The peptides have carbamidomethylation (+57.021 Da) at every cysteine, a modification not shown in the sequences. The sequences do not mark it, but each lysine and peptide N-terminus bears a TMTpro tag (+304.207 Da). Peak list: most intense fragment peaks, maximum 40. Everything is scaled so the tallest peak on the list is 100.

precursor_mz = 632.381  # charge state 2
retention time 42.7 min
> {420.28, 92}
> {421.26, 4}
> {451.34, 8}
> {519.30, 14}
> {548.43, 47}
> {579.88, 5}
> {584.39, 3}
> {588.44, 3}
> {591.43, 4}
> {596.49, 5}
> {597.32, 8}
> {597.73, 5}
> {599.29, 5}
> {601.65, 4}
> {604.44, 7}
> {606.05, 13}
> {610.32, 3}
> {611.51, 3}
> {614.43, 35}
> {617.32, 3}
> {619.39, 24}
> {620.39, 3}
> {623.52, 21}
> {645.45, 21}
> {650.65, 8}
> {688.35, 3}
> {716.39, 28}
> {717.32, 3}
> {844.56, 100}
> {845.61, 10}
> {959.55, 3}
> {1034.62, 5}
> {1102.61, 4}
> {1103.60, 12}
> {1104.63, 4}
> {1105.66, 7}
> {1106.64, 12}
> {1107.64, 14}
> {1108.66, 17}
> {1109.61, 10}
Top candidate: DGAAPPK [high]
Modifications: only the fixed ones | Elemental formula: C44[13C]14H96N10[15N]4O16 | Monoisotopic mass: 1262.7480 Da | Backbone bonds with an ion: 4 of 6 | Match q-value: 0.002 | Neutral mass: 1262.747 Da
Explained peaks:
> {420.28, 92} b1
> {421.26, 4} b1 M+1
> {451.34, 8} y1
> {519.30, 14} ?
> {548.43, 47} y2
> {579.88, 5} ?
> {584.39, 3} ?
> {588.44, 3} ?
> {591.43, 4} a4
> {596.49, 5} ?
> {597.32, 8} ?
> {597.73, 5} ?
> {599.29, 5} ?
> {601.65, 4} ?
> {604.44, 7} ?
> {606.05, 13} ?
> {610.32, 3} ?
> {611.51, 3} ?
> {614.43, 35} ?
> {617.32, 3} ?
> {619.39, 24} b4
> {620.39, 3} b4 M+1
> {623.52, 21} precursor-H2O²⁺
> {645.45, 21} y3
> {650.65, 8} ?
> {688.35, 3} ?
> {716.39, 28} b5
> {717.32, 3} b5 M+1
> {844.56, 100} y6
> {845.61, 10} y6 M+1
> {959.55, 3} ?
> {1034.62, 5} ?
> {1102.61, 4} ?
> {1103.60, 12} ?
> {1104.63, 4} ?
> {1105.66, 7} ?
> {1106.64, 12} ?
> {1107.64, 14} ?
> {1108.66, 17} ?
> {1109.61, 10} ?

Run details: Source organism: Streptomyces formicae. Sample conditions: material: whole-cell biomass; medium: SFM agar; time: 5 days growth. Proteolysis: trypsin. The instrument in this experiment was Orbitrap Eclipse; ions were fragmented by CID. Fragment tolerance: 0.5 m/z.